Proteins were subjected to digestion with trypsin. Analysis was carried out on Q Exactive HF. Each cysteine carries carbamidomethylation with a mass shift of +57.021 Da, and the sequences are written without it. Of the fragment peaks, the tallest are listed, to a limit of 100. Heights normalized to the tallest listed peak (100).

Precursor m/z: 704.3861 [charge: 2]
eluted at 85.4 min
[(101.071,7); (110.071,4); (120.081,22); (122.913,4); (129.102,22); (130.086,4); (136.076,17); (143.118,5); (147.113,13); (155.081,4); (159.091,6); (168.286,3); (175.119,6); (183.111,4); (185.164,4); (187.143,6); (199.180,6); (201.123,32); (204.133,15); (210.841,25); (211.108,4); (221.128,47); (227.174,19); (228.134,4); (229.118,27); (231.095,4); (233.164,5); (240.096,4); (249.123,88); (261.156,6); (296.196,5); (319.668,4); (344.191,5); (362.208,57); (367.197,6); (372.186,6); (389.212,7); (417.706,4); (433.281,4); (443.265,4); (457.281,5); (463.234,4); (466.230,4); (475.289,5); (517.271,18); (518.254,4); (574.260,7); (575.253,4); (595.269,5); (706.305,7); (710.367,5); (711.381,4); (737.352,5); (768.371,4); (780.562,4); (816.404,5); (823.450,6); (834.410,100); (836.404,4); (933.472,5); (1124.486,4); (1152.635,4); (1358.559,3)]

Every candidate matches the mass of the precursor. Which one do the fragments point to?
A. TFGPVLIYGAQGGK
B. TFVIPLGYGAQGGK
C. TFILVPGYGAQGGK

C, peptide TFILVPGYGAQGGK. The counts of b and y ions that match are 6 for A, 7 for B and 12 for C.

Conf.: 99%
Fragment assignments:
ion	m/z
y1	147.113
y2	204.133
y3	261.156
y4	389.212
y6	517.271
y8	737.352
y9	834.410
y9(2+)	417.706
y10	933.472
b2	249.123
b3	362.208
b4	475.289
y1-18	129.102
y1-17	130.086
y4-17	372.186
b3-18	344.191
b4-18	457.281
a2	221.128
int(PG)	155.081
int(IL-28)	199.180
int(IL)	227.174
int(PGYGAQ)	574.260
Q immonium	101.071
F immonium	120.081
Y immonium	136.076